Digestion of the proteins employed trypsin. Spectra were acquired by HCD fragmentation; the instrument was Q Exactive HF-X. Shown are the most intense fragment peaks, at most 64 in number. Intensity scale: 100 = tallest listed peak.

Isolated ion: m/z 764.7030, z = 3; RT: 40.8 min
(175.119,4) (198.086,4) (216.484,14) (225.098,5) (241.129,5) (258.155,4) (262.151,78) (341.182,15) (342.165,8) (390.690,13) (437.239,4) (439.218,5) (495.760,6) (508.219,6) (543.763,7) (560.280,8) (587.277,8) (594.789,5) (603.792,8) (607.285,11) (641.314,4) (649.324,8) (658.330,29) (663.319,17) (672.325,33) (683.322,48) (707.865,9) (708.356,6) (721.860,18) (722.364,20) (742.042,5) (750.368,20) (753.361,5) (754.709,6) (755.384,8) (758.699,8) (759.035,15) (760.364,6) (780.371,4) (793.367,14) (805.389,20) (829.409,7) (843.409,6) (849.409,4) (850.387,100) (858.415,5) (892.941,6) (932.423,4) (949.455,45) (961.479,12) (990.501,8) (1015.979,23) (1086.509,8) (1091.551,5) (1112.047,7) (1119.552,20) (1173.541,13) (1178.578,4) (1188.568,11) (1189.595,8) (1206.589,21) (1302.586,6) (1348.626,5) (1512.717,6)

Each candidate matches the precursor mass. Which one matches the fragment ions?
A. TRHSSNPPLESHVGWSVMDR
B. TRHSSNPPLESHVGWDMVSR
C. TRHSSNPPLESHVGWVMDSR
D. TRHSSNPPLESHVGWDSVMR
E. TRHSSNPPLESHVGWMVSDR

Choice C (TRHSSNPPLESHVGWVMDSR). Match counts for b and y ions: 28 for A, 30 for B, 32 for C, 28 for D and 28 for E.

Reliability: firm
Fragment ions:
- 175.119: y1
- 262.151: y2
- 508.219: y4
- 607.285: y5
- 793.367: y6
- 850.387: y7
- 949.455: y8
- 1086.509: y9
- 543.763: y9 2+
- 1173.541: y10
- 587.277: y10 2+
- 1302.586: y11
- 1512.717: y13
- 805.389: y14 2+
- 258.155: b2
- 683.322: b6
- 342.165: b6 2+
- 780.371: b7
- 390.690: b7 2+
- 439.218: b8 2+
- 990.501: b9
- 495.760: b9 2+
- 1119.552: b10
- 560.280: b10 2+
- 1206.589: b11
- 603.792: b11 2+
- 672.325: b12 2+
- 721.860: b13 2+
- 750.368: b14 2+
- 843.409: b15 2+
- 892.941: b16 2+
- 1015.979: b18 2+
- 932.423: y8-NH3
- 241.129: b2-NH3
- 1188.568: b11-H2O
- 594.789: b11-H2O 2+
- 663.319: b12-H2O 2+
- 1091.551: a10
- 758.699: prec-H2O 3+
- 759.035: prec-NH3 3+
- 225.098: internal HS
- 437.239: internal PPLE
- 722.364: b13 2+ isotope